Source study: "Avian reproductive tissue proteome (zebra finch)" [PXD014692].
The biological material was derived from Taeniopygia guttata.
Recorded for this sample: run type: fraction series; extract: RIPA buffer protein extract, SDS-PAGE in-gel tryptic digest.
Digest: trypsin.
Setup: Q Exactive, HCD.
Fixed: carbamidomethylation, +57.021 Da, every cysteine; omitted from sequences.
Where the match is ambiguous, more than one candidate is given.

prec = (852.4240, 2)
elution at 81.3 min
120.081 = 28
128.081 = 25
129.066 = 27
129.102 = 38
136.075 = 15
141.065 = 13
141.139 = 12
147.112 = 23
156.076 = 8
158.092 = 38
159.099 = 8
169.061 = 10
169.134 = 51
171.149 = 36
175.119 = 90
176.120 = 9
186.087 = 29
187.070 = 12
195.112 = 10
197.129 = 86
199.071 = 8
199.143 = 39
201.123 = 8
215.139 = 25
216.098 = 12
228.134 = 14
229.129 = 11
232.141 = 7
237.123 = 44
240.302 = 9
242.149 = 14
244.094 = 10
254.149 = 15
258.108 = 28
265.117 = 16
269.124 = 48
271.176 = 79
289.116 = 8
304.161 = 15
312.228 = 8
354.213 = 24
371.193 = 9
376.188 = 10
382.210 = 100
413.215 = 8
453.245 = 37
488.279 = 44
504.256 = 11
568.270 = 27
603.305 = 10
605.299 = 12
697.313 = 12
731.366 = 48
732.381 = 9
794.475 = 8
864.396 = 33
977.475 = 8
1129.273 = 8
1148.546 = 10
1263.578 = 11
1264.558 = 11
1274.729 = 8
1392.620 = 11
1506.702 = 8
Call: VVLEDGNLCVTQGSGR
Conf.: very high
Other possibilities: n/a
Elemental formula: C69H118N22O26S
Theoretical neutral mass: 1702.8308 Da
Error: +1.5 ppm
Bonds covered: 11 of 15
Neutral mass: 1702.833 Da
Order not fixed by the main ion series: G6-N7, C9-V10, G13-S14
Interpreted peaks:
- y1-17, 158.092
- a2, 171.149
- y1, 175.119
- b2, 199.143
- y2, 232.141
- b3, 312.228
- y4, 376.188
- y5, 504.256
- y6, 605.299
- y8, 864.396
- y9, 977.475
- y11, 1148.546
- y12, 1263.578
- y13, 1392.620